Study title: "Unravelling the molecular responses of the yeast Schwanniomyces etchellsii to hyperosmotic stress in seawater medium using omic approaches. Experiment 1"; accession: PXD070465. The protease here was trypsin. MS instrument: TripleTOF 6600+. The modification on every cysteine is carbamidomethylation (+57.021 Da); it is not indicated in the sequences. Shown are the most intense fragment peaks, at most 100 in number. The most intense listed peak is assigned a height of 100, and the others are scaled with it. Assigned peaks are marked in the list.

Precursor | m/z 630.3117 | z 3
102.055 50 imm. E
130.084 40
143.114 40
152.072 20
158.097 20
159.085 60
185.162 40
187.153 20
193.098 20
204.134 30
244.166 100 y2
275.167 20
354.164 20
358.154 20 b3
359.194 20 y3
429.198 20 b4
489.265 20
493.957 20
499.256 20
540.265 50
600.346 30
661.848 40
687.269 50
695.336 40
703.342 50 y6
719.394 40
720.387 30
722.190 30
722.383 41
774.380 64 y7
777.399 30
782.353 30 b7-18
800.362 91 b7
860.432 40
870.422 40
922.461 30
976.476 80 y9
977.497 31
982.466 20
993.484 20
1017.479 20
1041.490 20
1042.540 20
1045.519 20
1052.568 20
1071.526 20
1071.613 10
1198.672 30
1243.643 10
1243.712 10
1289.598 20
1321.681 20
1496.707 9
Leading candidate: IDEAEELLTTACALDPK
P(correct): 99%
Next best: nothing close
Modified residues: only the fixed ones | Chemical formula: C80H133N19O31S | Precursor mass error: -0.2 ppm | Bonds covered: 8 of 16 | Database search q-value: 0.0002